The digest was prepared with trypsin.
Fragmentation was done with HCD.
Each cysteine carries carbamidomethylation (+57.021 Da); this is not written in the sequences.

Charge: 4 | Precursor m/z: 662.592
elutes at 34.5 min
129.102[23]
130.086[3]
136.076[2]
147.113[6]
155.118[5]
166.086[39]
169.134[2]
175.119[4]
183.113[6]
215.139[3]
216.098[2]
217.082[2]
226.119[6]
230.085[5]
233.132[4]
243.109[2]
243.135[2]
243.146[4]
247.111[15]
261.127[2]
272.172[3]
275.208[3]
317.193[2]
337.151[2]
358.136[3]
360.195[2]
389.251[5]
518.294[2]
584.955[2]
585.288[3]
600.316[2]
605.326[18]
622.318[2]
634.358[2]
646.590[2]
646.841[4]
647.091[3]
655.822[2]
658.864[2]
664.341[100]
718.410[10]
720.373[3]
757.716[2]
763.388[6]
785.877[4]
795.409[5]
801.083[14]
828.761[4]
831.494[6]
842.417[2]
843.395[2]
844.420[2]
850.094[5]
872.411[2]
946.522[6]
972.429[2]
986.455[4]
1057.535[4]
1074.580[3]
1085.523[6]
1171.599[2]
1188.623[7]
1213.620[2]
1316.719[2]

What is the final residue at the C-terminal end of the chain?
Lysine, K.

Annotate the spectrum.
147.11: y1 +K, 275.21: y2 +K, 389.25: y3 +N, 518.29: y4 +E, 605.33: y5 +S, 718.41: y6 +I, 831.49: y7 +L, 946.52: y8 +D, 1074.58: y9 +Q, 1188.62: y10 +N, 1316.72: y11 +K, 658.86: y11++, 720.37: y18+++, 763.39: y19+++ +E, 801.08: y20+++ +L, 850.09: y21+++ +M[+15.9949], 247.11: b2 +VM[+15.9949], 360.20: b3 +L, 129.10: y1-H2O, 130.09: y1-NH3, 1171.60: y10-NH3, 183.11: b2-CH4SO, 842.42: b14-H2O++, 646.59: precursor-CH4SO++++, 358.14: internal-NQD, 646.84: precursor-CH4SO++++ M+1, 647.09: precursor-CH4SO++++ M+2

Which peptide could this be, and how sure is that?
VM[+15.9949]LESEREQNVKNQDLISENKK
How sure: 99%
Other candidates: none

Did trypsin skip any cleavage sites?
3 found, after R7, K12 and K21.

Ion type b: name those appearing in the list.
b2 and b3.

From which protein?
Transport and Golgi organization protein 1 homolog (MIA3, Q5JRA6), residues 1288 to 1309.